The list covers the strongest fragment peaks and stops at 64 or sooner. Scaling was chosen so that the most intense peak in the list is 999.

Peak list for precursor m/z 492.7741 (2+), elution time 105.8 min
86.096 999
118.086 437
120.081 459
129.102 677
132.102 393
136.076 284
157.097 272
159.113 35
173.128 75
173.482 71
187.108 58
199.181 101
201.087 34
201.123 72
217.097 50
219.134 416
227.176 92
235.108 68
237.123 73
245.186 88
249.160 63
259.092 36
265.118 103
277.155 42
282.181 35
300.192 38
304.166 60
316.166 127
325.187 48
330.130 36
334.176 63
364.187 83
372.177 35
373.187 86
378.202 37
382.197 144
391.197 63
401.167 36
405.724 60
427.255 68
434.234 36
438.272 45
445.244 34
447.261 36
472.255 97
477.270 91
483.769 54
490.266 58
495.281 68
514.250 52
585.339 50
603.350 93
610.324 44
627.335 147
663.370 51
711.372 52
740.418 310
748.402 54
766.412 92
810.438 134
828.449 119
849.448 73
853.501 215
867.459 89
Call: GVFSVLYTV
Conf.: firm, 99%
Modifications: none
Elemental formula: C48H73N9O13
Calculated monoisotopic mass: 983.5328 Da
Share of listed intensity explained: 74%
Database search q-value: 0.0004
Neutral mass: 983.534 Da
Order not shown by the fragments: G1-V2
Fragment assignments:
86.096 999 imm. L/I
118.086 437 y1
120.081 459 imm. F
129.102 677 a2
132.102 393 ?
136.076 284 imm. Y
157.097 272 b2
159.113 35 int(SV-CO)
173.128 75 ?
173.482 71 ?
187.108 58 int(SV)
199.181 101 ?
201.087 34 ?
201.123 72 y2-H2O
217.097 50 int(FS-H2O)
219.134 416 y2
227.176 92 ?
235.108 68 int(FS)
237.123 73 int(YT-CO)
245.186 88 ?
249.160 63 int(LY-CO)
259.092 36 ?
265.118 103 int(YT)
277.155 42 int(LY)
282.181 35 int(SVL-H2O)
300.192 38 int(SVL)
304.166 60 b3
316.166 127 int(VFS-H2O)
325.187 48 ?
330.130 36 ?
334.176 63 int(VFS)
364.187 83 y3-H2O
372.177 35 ?
373.187 86 b4-H2O
378.202 37 int(LYT)
382.197 144 y3
391.197 63 b4
401.167 36 ?
405.724 60 ?
427.255 68 ?
434.234 36 ?
438.272 45 ?
445.244 34 ?
447.261 36 int(FSVL)
472.255 97 b5-H2O
477.270 91 y4-H2O
483.769 54 p-H2O++
490.266 58 b5
495.281 68 y4
514.250 52 ?
585.339 50 b6-H2O
603.350 93 b6
610.324 44 ?
627.335 147 ?
663.370 51 y6-H2O
711.372 52 ?
740.418 310 ?
748.402 54 b7-H2O
766.412 92 b7
810.438 134 y7-H2O
828.449 119 y7
849.448 73 b8-H2O
853.501 215 ?
867.459 89 b8

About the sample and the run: The sample was obtained from Homo sapiens. Recorded for this sample: run type: fraction series; strain: SK-N-MC expressing HLA-A*02:01; material: cells; health: Ewing sarcoma; treatment: interferon gamma; dose: 100 IU/mL; time: 24 h; extract: HLA class I peptides (bb7.2 immunoprecipitation); fraction: 8. No enzymatic digestion preceded the measurement of these peptides. Note that the data were acquired on Orbitrap Fusion with HCD fragmentation.